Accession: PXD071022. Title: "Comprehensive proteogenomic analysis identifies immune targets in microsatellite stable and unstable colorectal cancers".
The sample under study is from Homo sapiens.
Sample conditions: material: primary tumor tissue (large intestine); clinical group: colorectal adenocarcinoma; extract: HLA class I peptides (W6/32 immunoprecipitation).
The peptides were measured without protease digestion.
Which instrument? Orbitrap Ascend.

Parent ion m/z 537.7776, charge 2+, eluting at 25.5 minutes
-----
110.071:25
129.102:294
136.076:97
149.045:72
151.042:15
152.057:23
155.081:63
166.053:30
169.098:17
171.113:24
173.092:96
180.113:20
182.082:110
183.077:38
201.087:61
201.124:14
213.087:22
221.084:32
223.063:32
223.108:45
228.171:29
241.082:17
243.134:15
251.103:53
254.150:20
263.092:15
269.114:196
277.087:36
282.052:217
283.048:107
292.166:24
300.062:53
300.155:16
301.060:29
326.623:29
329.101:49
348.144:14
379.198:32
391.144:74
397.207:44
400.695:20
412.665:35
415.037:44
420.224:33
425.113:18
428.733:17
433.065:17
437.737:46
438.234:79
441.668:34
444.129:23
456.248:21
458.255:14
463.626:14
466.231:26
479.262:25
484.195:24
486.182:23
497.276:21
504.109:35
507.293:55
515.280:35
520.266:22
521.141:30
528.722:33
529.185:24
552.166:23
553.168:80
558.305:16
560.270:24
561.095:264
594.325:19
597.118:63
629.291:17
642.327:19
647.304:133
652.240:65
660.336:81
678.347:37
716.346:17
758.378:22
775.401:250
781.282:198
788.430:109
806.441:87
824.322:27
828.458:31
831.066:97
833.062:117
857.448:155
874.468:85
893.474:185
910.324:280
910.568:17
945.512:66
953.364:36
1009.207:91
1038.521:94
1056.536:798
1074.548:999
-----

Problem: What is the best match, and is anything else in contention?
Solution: EAVKSYKSY
Estimated confidence: 99%
Not ruled out: none

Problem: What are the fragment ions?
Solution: 136.076 -> Y immonium; 173.092 -> a2; 182.082 -> y1; 183.077 -> b2-H2O; 201.087 -> b2; 251.103 -> y2-H2O; 269.114 -> y2; 300.155 -> b3; 379.198 -> y3-H2O; 397.207 -> y3; 428.733 -> y7-H2O²⁺; 437.737 -> y7²⁺; 438.234 -> b8-H2O²⁺; 466.231 -> internal SYKS; 497.276 -> b5-H2O; 507.293 -> internal KSYK; 515.280 -> b5; 560.270 -> y4; 629.291 -> y5-H2O; 647.304 -> y5; 660.336 -> b6-H2O; 678.347 -> b6; 758.378 -> y6-NH3; 775.401 -> y6; 788.430 -> b7-H2O; 806.441 -> b7; 857.448 -> y7-NH3; 874.468 -> y7; 893.474 -> b8; 945.512 -> y8; 1074.548 -> prec

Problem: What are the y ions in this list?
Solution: y1, y2, y3, y4, y5, y6, y7 and y8.

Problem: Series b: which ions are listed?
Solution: b2, b3, b5, b6, b7 and b8.

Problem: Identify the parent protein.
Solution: 6-phosphofructo-2-kinase/fructose-2,6-bisphosphatase 2 (PFKFB2, O60825), residues 80 to 88.